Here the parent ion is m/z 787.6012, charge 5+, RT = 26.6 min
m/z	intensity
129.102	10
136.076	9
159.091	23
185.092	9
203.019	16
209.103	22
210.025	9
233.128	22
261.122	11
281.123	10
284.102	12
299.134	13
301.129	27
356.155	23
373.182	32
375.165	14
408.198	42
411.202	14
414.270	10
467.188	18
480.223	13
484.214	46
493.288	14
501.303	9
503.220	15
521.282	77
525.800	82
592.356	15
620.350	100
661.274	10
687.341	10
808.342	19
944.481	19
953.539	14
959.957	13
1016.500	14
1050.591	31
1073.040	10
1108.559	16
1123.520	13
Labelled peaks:
661.274	y4
808.342	y5
1123.520	y8
687.341	y10++
959.957	y16++
1016.500	y17++
1073.040	y18++
1108.559	y19++
944.481	y24+++
209.103	b2
408.198	b4
521.282	b5
620.350	b6
493.288	a5
592.356	a6
185.092	int PS
233.128	int PY-CO
261.122	int PY
281.123	int PSN-H2O
299.134	int PSN
356.155	int PSNG
375.165	int PYN
484.214	int PSNGQ
503.220	int QPYN
136.076	Imm-Y
Peptide: HAAQLVPSNGQPYNQLAILASSKGDHLTTIFYYC[Carbamidomethyl]R
Estimated probability: 0.90
Could also be: none
PTMs: carbamidomethylation on C34 | Formula: C176H269N49O52S | Calculated monoisotopic mass: 3932.9632 Da | Mass error: +1.6 ppm | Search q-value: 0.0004 | From protein: Nonsense-mediated mRNA decay factor SMG7 (Smg7, Q5RJH6) | Location: 177-211 | Protein's organism: Mus musculus | Measured neutral mass: 3932.970 Da | Stretches of unproven order: H1-A2, A3-Q4, P7-Q11, P12-L16, A20-D25, H26-L27, T28-I30, Y32-R35

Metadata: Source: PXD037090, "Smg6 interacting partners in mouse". The sample originates from Mus musculus. Experimental condition: material: testis lysate; treatment: immunoprecipitation with anti-SMG7. Protease: trypsin. Spectra were acquired by HCD fragmentation; the instrument was LTQ Orbitrap Elite.